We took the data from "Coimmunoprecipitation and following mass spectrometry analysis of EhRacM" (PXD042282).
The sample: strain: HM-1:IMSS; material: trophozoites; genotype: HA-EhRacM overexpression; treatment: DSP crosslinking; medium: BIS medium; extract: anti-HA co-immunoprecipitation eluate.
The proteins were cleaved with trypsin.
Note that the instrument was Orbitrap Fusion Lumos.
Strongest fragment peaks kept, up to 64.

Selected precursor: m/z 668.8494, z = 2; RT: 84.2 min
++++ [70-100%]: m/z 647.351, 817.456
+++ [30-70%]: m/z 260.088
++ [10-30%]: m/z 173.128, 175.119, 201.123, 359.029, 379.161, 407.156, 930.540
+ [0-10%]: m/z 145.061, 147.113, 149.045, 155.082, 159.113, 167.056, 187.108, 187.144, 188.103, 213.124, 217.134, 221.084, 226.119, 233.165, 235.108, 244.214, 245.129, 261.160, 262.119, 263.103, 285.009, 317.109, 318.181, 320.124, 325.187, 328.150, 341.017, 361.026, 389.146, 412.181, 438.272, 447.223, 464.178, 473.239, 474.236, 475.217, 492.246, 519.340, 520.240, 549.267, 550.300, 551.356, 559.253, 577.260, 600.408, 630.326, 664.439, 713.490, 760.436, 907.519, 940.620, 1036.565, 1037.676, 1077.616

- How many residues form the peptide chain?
  Length: 12 residues.

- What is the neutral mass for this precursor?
  The neutral mass is 1335.684 Da, from (m/z − 1.00728) × 2.

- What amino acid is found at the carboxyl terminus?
  The residue is arginine (R).

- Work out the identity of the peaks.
  175.12 (y1 +R) | 550.30 (y4 +FLD) | 647.35 (y5 +P) | 760.44 (y6 +I) | 817.46 (y7 +G) | 930.54 (y8 +I) | 1077.62 (y9 +F) | 145.06 (b2 +SG) | 260.09 (b3 +D) | 407.16 (b4 +F) | 520.24 (b5 +I) | 577.26 (b6 +G) | 630.33 (y5-NH3) | 389.15 (b4-H2O) | 559.25 (b6-H2O) | 379.16 (a4) | 492.25 (a5) | 549.27 (a6) | 217.13 (PF-CO internal) | 233.17 (FI-CO internal) | 235.11 (DF-CO internal) | 245.13 (PF internal) | 261.16 (FI internal) | 263.10 (DF internal) | 318.18 (FIG internal) | 320.12 (GDF internal) | 473.24 (PFLD internal)

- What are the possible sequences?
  {"SGDFIGIPFLDR": "99%"}
Apparently also in the isolation window: SIVPGAVLIIVAGK [z=2] - 147.11 (y1) | 201.12 (b2) | 600.41 (y6) | 713.49 (y7) | 940.62 (y10) | 1037.68 (y11)